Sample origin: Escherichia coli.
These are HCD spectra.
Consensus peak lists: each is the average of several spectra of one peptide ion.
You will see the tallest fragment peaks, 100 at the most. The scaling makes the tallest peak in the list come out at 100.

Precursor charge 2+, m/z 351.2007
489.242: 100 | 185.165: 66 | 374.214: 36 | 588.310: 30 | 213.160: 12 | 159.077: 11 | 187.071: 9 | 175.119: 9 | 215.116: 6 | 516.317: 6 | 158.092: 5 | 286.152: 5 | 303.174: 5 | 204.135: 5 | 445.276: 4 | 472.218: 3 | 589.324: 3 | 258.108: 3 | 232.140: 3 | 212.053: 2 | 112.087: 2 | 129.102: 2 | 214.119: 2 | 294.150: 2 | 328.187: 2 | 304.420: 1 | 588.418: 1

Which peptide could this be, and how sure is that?
IVDAAGR - 0.99

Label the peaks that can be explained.
112.087  R-NH3 immonium
158.092  y1-NH3
159.077  int DA-CO
175.119  y1
185.165  a2
187.071  int DA
213.160  b2
215.116  y2-NH3
232.140  y2
258.108  int DAA
286.152  y3-NH3
303.174  y3
328.187  b3
374.214  y4
472.218  y5-NH3
489.242  y5
588.310  y6